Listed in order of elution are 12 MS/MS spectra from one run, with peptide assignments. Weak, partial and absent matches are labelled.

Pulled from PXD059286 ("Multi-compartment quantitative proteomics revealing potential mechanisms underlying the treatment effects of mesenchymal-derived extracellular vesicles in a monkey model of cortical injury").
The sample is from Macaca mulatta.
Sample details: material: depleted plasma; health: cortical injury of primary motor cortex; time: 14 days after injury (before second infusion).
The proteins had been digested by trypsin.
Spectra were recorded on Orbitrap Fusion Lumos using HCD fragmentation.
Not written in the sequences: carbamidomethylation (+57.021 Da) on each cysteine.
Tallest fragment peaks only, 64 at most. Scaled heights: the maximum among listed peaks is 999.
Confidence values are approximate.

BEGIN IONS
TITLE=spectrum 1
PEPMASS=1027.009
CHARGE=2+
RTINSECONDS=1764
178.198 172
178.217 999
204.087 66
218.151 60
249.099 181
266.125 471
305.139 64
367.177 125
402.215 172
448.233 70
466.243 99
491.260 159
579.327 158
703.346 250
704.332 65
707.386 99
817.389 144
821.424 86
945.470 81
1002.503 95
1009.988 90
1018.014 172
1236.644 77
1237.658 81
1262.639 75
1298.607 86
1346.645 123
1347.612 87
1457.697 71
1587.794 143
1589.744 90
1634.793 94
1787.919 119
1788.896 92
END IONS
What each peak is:
218.151	y2 +AK
491.260	y4 +AW(ox)
703.346	y6 +PD
817.389	y7 +N
945.470	y8 +K
1002.503	y9 +G
1346.645	y12 +NTE
1587.794	y14 +LQ
1787.919	y16 +TV
266.125	b2 +HQ
367.177	b3 +T
466.243	b4 +V
579.327	b5 +L
707.386	b6 +Q
821.424	b7 +N
1236.644	b11
402.215	y3-H2O
249.099	b2-NH3
448.233	b4-H2O
1018.014	precursor-H2O++
1237.658	b11 iso1
Assignment: HQTVLQNTEGKNPDAW(ox)AK
Assignment confidence: 0.75
Runners-up: other (prob. 0.25)
Measured neutral mass: 2052.003 Da

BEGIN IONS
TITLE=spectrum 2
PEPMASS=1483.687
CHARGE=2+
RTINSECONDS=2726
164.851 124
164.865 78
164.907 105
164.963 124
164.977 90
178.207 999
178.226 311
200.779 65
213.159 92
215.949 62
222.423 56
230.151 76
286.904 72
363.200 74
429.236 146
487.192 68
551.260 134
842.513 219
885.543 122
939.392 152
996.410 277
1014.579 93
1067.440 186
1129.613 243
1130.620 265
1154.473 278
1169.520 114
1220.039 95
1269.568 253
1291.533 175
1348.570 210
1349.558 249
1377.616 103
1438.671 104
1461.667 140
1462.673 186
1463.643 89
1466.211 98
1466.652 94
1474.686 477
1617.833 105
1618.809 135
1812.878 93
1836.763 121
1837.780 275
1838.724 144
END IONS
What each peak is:
363.200	y3 +TSR
551.260	y5 +GM
939.392	y8 +PCM
996.410	y9 +G
1067.440	y10 +A
1154.473	y11 +S
1291.533	y12 +H
1348.570	y13 +G
1461.667	y14 +L
1836.763	y17 +SCQ
213.159	b2 +LV
429.236	b4 +TD
885.543	b8
1014.579	b9 +E
1129.613	b10 +D
1617.833	b14
1474.686	precursor-NH3++
1130.620	b10 iso1
1462.673	y14 iso1
1837.780	y17 iso1
Assignment: LVTDVTKKEDSCQLGHSAGPCMGMTSR at M+1
Assignment confidence: 0.75
Runners-up: LVTDVTKKEDSCQ(deam)LGHSAGPCMGMTSR (prob. 0.25)
Measured neutral mass: 2965.359 Da (M+1 peak)

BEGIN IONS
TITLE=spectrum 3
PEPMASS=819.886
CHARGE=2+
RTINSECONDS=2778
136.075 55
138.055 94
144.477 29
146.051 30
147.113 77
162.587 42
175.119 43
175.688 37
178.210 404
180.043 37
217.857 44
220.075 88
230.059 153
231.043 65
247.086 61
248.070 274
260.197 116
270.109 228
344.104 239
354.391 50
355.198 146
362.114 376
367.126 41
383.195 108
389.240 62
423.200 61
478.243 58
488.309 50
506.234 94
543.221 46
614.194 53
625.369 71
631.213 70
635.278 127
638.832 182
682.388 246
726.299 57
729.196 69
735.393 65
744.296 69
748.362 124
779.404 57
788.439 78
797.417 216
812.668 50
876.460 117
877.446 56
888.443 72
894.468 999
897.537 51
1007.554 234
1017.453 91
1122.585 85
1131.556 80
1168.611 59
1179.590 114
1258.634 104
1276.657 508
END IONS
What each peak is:
147.113	y1 +K
260.197	y2 +I
389.240	y3 +E
488.309	y4 +V
625.369	y5 +H
682.388	y6 +G
797.417	y7 +N(deam)
894.468	y8 +P
1007.554	y9 +L
1122.585	y10 +D
1276.657	y12 +PG
638.832	y12++
248.070	b2 +CS
362.114	b3 +N
631.213	b6 +PGD
744.296	b7 +L
779.404	y7-H2O
876.460	y8-H2O
877.446	y8-NH3
1258.634	y12-H2O
230.059	b2-H2O
344.104	b3-H2O
614.194	b6-NH3
220.075	a2
270.109	internal PGD
383.195	internal PGDL
423.200	internal GHVE
506.234	internal PN(deam)GHV
635.278	internal PN(deam)GHVE
Assignment: CSNPGDLPN(deam)GHVEIK at M+1
Assignment confidence: 0.90
Runners-up: none in contention
Measured neutral mass: 1637.757 Da (M+1 peak)

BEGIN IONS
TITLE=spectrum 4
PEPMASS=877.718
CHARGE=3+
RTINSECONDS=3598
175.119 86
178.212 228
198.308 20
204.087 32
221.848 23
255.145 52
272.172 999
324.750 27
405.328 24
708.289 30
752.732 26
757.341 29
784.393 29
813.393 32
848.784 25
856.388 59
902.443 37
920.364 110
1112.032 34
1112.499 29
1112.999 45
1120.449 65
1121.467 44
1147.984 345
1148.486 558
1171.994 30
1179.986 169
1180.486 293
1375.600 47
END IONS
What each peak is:
175.119	y1 +R
272.172	y2 +P
708.289	b5
920.364	b7 +PD
1120.449	b9 +AE
1179.986	b18++
255.145	y2-NH3
1180.486	b18++ iso1
Assignment: NYCRNPDAEIRPWCYTM(ox)DPR at M+1
Assignment confidence: 0.45
Runners-up: NYCRNPDAEIRPW(ox)CYTMDPR at M+1 (prob. 0.40); NYCRNPDAEIRP(ox)WCYTMDPR at M+1 (prob. 0.05)
Measured neutral mass: 2630.132 Da (M+1 peak)

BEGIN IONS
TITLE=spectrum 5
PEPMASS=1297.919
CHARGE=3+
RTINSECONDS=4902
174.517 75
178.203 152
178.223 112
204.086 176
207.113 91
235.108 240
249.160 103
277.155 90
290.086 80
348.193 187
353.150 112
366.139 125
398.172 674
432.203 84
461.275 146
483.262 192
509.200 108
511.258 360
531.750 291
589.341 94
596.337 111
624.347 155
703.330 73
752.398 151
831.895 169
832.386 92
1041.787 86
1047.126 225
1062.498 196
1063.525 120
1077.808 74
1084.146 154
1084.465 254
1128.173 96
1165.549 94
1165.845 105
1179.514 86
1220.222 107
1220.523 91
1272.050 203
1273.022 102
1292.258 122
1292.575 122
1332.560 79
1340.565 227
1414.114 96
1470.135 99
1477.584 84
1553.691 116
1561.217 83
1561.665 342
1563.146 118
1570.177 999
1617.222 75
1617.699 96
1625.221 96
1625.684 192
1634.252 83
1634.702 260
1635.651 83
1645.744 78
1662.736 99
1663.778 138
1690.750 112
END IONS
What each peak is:
432.203	y3 +PCR
1062.498	y8
531.750	y8++
703.330	y11++ +VED
831.895	y13++ +KE
1272.050	y21++
1340.565	y22++ +H
1414.114	y23++ +F
1570.177	y26++ +PSQ
1690.750	y28++ +LQ
235.108	b2 +YA
398.172	b3 +Y
511.258	b4 +L
624.347	b5 +L
752.398	b6 +Q
1645.744	y13-NH3
1561.665	y26-NH3++
1625.221	y27-H2O++
1625.684	y27-NH3++
207.113	a2
483.262	a4
249.160	internal YL-CO
277.155	internal YL
348.193	internal AYL
461.275	internal AYLL
Assignment: YAYLLQPSQFHGEACNFSDKEVEDCVTNRPCR at M+1
Assignment confidence: 0.90
Runners-up: none in contention
Protein match: Complement component C8 beta chain (EGK_00817, G7MH97); Measured neutral mass: 3890.735 Da (M+1 peak)

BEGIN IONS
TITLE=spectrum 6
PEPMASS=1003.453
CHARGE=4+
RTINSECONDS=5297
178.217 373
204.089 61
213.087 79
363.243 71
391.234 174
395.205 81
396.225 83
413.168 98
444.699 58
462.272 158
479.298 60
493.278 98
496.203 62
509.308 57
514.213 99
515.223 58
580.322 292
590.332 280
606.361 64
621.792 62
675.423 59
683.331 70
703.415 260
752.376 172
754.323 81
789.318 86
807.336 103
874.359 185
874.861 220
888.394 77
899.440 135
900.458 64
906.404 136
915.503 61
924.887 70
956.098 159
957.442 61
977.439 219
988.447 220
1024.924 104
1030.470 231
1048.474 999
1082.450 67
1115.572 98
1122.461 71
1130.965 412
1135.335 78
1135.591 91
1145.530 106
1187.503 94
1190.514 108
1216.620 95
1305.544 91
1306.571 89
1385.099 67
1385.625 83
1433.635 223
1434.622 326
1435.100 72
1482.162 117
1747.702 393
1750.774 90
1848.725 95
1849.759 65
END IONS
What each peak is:
395.205	y3 +GYR
580.322	y5 +GK
752.376	y7 +GN(deam)
899.440	y8 +F
1030.470	y9 +M
1190.514	y10 +C
1305.544	y11 +D
1747.702	y15
874.359	y15++
1848.725	y16 +T
924.887	y16++
1024.924	y18++ +AE
1082.450	y19++ +D
1130.965	y20++ +P
754.323	y20+++
1187.503	y21++ +L
1385.099	y25++
1433.635	y26++ +P
956.098	y26+++
1482.162	y27++ +P
988.447	y27+++
807.336	b8
906.404	b9 +V
977.439	b10 +A
1048.474	b11 +A
1145.530	b12 +P
621.792	b13++ +P
1122.461	y20-NH3++
789.318	b8-H2O
888.394	b9-H2O
444.699	b9-H2O++
213.087	internal PD
391.234	internal PPPV
396.225	internal PVAQ
413.168	internal PDAE
462.272	internal PPPVA
493.278	internal PPVAQ
509.308	internal PVAQL
514.213	internal PDAET
590.332	internal PPPVAQ
606.361	internal PPVAQL
874.861	y15++ iso1
Assignment: KCSGTEGSVAAPPPVAQLPDAETPSEEDCMFGN(deam)GKGYR
Assignment confidence: 0.98
Runners-up: none in contention
Protein match: Plasminogen (PLG, P12545); Measured neutral mass: 4009.783 Da

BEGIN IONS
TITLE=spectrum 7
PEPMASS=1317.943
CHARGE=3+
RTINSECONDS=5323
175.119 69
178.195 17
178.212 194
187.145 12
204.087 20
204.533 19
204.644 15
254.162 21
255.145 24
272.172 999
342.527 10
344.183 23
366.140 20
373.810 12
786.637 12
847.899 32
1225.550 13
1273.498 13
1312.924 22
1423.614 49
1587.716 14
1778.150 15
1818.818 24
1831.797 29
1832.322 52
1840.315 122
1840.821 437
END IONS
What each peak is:
175.119	y1 +R
272.172	y2 +P
847.899	y13++
344.183	b3 +TIE
1840.315	b30++
254.162	y2-H2O
255.145	y2-NH3
1831.797	b30-NH3++
187.145	a2
1840.821	b30++ iso1
Assignment: TIEYYPNGGLTKNYCRNPDAEIRPWCYTMDPR at M+1
Assignment confidence: 0.55
Runners-up: other (prob. 0.45)
Measured neutral mass: 3950.807 Da (M+1 peak)

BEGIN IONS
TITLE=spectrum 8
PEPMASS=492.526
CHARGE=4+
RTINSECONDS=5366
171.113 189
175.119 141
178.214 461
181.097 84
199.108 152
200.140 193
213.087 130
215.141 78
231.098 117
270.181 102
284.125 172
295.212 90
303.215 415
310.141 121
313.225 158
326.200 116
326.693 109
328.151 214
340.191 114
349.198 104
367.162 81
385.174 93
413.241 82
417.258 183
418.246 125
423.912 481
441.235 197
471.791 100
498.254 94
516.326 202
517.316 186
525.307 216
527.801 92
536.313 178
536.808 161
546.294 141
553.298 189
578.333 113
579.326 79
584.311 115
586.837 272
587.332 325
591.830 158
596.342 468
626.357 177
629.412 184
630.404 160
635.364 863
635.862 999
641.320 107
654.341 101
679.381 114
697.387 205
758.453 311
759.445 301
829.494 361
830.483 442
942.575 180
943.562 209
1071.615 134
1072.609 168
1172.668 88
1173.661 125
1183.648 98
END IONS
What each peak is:
175.119	y1 +R
303.215	y2 +K
418.246	y3 +N(deam)
517.316	y4 +V
630.404	y5 +L
759.445	y6 +E
830.483	y7 +A
943.562	y8 +L
1072.609	y9 +E
536.808	y9++
1173.661	y10 +T
587.332	y10++
635.862	y11++ +P
200.140	b2 +AK
313.225	b3 +L
525.307	b5 +PD
596.342	b6 +A
697.387	b7 +T
349.198	b7++
527.801	y9-H2O++
295.212	b3-H2O
578.333	b6-H2O
579.326	b6-NH3
679.381	b7-H2O
340.191	b7-H2O++
171.113	internal TP-CO
181.097	internal TP-H2O
199.108	internal TP
213.087	internal PD
231.098	internal TE
284.125	internal PDA
310.141	internal PTE-H2O
328.151	internal PTE
385.174	internal PDAT
413.241	internal AELV
441.235	internal PTEL
641.320	internal PTELAE
Assignment: AKLPDATPTELAELVN(deam)KR
Assignment confidence: 0.95
Runners-up: none in contention
Protein match: Vitamin D-binding protein (GC, F6WR51); Measured neutral mass: 1966.075 Da

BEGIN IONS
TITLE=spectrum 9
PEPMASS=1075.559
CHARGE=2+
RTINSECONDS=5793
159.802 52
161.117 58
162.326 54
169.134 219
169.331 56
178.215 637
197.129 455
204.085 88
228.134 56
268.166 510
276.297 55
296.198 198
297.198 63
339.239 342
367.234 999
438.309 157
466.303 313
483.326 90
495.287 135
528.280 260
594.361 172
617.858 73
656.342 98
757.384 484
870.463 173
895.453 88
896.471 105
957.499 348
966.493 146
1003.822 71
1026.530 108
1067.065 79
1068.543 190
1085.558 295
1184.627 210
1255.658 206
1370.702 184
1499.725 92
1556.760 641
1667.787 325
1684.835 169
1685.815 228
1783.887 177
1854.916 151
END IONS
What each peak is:
528.280	y6
656.342	y7 +Q
757.384	y8 +T
870.463	y9 +L
957.499	y10 +S
1085.558	y11 +Q
1184.627	y12 +V
1255.658	y13 +A
1370.702	y14 +D
1499.725	y15 +E
1556.760	y16 +G
1684.835	y17 +Q
1783.887	y18 +V
1854.916	y19 +A
197.129	b2 +VP
296.198	b3 +V
367.234	b4 +A
466.303	b5 +V
594.361	b6 +Q
895.453	b9 +GED
966.493	b10 +A
1068.543	y11-NH3
1667.787	y17-NH3
169.134	a2
339.239	a4
438.309	a5
228.134	internal VQ
268.166	internal PVA
Assignment: VPVAVQGEDAVQSLTQGD(-h2o)GVAK
Assignment confidence: 0.80
Runners-up: other (prob. 0.20)
Measured neutral mass: 2149.103 Da

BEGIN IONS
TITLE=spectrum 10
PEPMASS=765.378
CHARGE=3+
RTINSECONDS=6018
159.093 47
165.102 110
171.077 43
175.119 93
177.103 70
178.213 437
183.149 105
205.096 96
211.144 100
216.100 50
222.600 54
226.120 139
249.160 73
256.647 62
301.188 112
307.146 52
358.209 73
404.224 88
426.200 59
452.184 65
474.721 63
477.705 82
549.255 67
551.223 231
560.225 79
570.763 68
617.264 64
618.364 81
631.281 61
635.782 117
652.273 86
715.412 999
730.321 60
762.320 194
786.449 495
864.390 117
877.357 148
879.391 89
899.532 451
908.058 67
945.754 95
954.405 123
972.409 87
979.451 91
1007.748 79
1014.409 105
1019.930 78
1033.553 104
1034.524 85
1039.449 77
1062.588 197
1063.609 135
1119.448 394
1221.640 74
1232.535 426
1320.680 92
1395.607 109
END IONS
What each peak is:
175.119	y1 +R
404.224	y4 +AAS
618.364	y6 +TL
715.412	y7 +P
358.209	y7++
786.449	y8 +A
899.532	y9 +L
1062.588	y10 +Y
211.144	b2 +LP
972.409	b9
1119.448	b10 +M(ox)
1232.535	b11 +I
1395.607	b12 +Y
954.405	b9-H2O
183.149	a2
Assignment: LPQ(deam)GCGEQTM(ox)IYLAPTLAASR
Assignment confidence: 0.45
Runners-up: LPQGCGEQ(deam)TM(ox)IYLAPTLAASR (prob. 0.45)
Measured neutral mass: 2293.112 Da

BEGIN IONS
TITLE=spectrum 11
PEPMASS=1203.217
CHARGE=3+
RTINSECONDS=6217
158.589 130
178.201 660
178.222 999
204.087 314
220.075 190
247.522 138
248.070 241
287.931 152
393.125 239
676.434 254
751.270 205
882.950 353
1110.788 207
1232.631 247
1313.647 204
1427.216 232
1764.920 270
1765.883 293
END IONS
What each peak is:
1232.631	y10
1764.920	y14
882.950	y14++
248.070	b2 +CS
158.589	y2-NH3++
393.125	b3-H2O
220.075	a2
Assignment: CSYTEDAQCIDGTIEVPKCFKEHSSLAFWK at M+1
Assignment confidence: 0.60
Runners-up: other (prob. 0.40)
Measured neutral mass: 3606.629 Da (M+1 peak)

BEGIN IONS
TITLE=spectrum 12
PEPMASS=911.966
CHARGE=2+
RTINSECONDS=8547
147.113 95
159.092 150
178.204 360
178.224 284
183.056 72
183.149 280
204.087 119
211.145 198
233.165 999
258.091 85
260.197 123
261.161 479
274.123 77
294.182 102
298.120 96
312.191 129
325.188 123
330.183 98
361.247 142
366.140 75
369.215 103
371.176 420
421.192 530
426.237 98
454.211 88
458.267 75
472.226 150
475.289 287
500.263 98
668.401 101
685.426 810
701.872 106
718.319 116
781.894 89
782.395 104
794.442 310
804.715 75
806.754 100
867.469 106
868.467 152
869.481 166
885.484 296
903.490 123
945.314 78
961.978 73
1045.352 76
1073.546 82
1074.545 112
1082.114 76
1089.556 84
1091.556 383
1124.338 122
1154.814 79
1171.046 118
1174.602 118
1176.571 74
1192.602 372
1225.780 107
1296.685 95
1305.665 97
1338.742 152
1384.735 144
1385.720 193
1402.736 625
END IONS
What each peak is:
147.113	y1 +K
260.197	y2 +L
361.247	y3 +T
475.289	y4 +N
685.426	y6 +PI
903.490	y7 +W(diox)
1091.556	y9 +GM
1192.602	y10 +T
1305.665	y11 +L
1402.736	y12 +P
701.872	y12++
781.894	y13++ +C
261.161	b2 +FI
421.192	b3 +C
458.267	y4-NH3
668.401	y6-NH3
885.484	y7-H2O
1073.546	y9-H2O
1074.545	y9-NH3
1174.602	y10-H2O
1384.735	y12-H2O
1385.720	y12-NH3
233.165	a2
183.149	internal PL-CO
211.145	internal PL
258.091	internal CP
274.123	internal IC
294.182	internal PLT-H2O
312.191	internal PLT
325.188	internal PIN
369.215	internal PLTG
371.176	internal ICP
426.237	internal PINT
472.226	internal CPLT
718.319	internal PLTGMW(diox)
159.092	imm W
782.395	y13++ iso1
Assignment: FICPLTGMW(diox)PINTLK
Assignment confidence: 0.90
Runners-up: none in contention
Measured neutral mass: 1821.917 Da